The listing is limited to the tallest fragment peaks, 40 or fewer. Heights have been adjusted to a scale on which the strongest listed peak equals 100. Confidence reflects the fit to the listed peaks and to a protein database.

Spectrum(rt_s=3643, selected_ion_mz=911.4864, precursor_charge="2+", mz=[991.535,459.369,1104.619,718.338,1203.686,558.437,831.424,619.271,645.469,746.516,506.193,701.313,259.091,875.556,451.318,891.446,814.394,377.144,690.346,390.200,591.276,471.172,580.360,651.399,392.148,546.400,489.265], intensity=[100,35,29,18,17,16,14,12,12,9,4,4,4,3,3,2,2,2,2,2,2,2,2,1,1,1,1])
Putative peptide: NDFEIVLPENAEK[TMTpro] (probable, 90%)
Precursor mass error: +5.6 ppm | Explained intensity: 70% | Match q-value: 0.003 | Organism: Homo sapiens | Neutral mass: 1820.958 Da | Order not shown by the fragments: N1-F3, E4-I5, P8-N10
Ion assignments: 991.535 y6 | 1104.619 y7 | 718.338 b6 | 1203.686 y8 | 831.424 b7 | 619.271 b5 | 701.313 b6-NH3 | 451.318 y1 | 814.394 b7-NH3 | 377.144 b3 | 690.346 a6 | 390.200 int(FEI) | 591.276 a5 | 580.360 y2 | 651.399 y3

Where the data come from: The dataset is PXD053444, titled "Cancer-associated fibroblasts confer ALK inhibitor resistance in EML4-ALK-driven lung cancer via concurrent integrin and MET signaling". Sample origin: Homo sapiens. Experimental condition: run type: fraction series; extract: whole proteome (no phospho-enrichment); tmt channels: vehicle (DMSO) or ALK inhibitor (AL1), monoculture or coculture with fibroblasts, 4 replicates each; fraction: 04. The digest was prepared with trypsin. MS instrument: Q Exactive.